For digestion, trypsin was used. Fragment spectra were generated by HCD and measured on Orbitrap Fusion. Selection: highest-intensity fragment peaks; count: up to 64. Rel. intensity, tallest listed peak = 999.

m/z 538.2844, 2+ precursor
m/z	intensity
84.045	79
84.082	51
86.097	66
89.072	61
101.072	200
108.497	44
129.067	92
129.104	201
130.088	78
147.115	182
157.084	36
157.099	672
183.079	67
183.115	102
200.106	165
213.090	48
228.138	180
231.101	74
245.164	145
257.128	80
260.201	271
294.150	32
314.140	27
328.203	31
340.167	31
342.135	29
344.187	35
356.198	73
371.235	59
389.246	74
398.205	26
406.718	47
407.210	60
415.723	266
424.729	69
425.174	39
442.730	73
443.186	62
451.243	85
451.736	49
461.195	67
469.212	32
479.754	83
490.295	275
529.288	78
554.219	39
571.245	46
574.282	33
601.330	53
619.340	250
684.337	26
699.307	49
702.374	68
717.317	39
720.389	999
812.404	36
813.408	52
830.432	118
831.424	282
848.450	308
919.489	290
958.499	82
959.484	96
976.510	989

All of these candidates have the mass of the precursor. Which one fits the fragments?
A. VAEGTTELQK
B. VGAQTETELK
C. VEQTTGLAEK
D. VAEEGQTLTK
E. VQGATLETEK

VGAQTETELK, candidate B. b and y ions matched: 2 for A, 13 for B, 2 for C, 2 for D and 8 for E.

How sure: 0.99
Peak assignments: immonium E-H2O 84.045, immonium K-NH3 84.082, immonium L/I 86.097, immonium Q 101.072, internal-GA 129.067, a2 129.104, y1-NH3 130.088, y1 147.115, b2 157.099, internal-AQ 200.106, internal-TE-H2O 213.090, b3 228.138, internal-TE 231.101, internal-GAQ 257.128, y2 260.201, a4 328.203, internal-TEL 344.187, b4 356.198, y3-H2O 371.235, y3 389.246, y7-H2O++ 415.723, y7++ 424.729, y8-H2O++ 451.243, y8-NH3++ 451.736, internal-TETE 461.195, y9-H2O++ 479.754, y4 490.295, p-H2O++ 529.288, y5-H2O 601.330, y5 619.340, y6-H2O 702.374, y6 720.389, y7-H2O 830.432, y7-NH3 831.424, y7 848.450, y8 919.489, y9-H2O 958.499, y9-NH3 959.484, y9 976.510